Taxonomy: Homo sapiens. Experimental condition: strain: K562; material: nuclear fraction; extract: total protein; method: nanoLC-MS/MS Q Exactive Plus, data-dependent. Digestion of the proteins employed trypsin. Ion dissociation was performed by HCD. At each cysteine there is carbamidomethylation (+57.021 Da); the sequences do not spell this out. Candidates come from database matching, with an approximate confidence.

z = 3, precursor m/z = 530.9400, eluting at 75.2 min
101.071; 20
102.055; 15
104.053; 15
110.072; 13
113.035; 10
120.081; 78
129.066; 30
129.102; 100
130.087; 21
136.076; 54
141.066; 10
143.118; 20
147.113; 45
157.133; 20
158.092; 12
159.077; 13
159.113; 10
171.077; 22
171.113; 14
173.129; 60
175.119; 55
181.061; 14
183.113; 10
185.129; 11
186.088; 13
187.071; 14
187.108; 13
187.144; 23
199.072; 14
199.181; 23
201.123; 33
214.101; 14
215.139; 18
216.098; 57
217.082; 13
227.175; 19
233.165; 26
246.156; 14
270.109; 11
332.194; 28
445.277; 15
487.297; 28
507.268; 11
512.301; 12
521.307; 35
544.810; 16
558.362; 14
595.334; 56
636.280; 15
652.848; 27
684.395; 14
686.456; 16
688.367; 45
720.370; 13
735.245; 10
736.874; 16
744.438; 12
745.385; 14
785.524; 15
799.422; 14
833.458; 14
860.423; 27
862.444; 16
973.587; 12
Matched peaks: 147.11 = y1 +K, 332.19 = y3 +GQ, 445.28 = y4 +L, 558.36 = y5 +I, 686.46 = y6 +K, 785.52 = y7 +V, 973.59 = y9 +GM, 487.30 = y9^2+, 544.81 = y10^2+ +D, 595.33 = y11^2+ +T, 652.85 = y12^2+ +D, 688.37 = y13^2+ +A, 745.39 = y14^2+ +N, 216.10 = b2 +TN, 129.10 = y1-H2O, 130.09 = y1-NH3, 736.87 = y14-NH3^2+, 199.07 = b2-NH3, 270.11 = b3-NH3, 101.07 = imm Q, 104.05 = imm M
Call: TNADTDGMVKILGQK
Estimated probability: 0.90
PTMs: none
Calculated monoisotopic mass: 1589.8083 Da
Explained intensity: 40%
Backbone bonds with an ion: 12 of 14
Protein's organism: Homo sapiens
Neutral mass: 1589.798 Da